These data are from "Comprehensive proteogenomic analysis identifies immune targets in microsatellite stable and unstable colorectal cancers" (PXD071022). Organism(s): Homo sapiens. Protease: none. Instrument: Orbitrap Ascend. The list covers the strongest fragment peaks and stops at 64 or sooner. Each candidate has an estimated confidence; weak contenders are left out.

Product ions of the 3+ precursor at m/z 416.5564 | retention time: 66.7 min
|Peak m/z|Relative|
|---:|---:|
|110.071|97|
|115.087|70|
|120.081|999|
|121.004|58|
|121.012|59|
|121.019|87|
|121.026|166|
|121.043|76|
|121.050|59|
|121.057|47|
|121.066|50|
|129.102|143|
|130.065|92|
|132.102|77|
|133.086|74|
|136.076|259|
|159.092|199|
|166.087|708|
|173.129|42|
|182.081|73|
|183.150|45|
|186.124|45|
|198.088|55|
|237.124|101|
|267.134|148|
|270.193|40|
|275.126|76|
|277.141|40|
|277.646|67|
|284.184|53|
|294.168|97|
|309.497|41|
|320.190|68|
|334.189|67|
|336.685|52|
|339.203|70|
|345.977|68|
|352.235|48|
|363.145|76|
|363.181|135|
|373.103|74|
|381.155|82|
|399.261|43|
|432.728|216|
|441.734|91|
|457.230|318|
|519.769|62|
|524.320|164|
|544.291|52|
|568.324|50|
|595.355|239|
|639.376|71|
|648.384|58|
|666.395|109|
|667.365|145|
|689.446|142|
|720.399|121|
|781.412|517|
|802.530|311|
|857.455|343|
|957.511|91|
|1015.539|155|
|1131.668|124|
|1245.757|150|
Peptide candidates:
1. RHYPLNTVTF (prob. 99%)
Chemical formula: C58H86N16O15
Explained intensity: 45%
Bonds covered: 8 of 9
Source protein: Tensin-1 (TNS1, Q9HBL0)
Taxon: Homo sapiens
Measured neutral mass: 1246.647 Da
Order taken from the database: R1-H2
Peak annotations: 166.087: y1+, 267.134: y2+, 294.168: b2+, 457.230: b3+, 277.646: b4++, 667.365: b5+, 334.189: b5++, 781.412: b6+, 441.734: b7++, 277.141: b2-NH3+, 432.728: b7-H2O++, 639.376: a5+, 110.071: immonium H, 120.081: immonium F, 136.076: immonium Y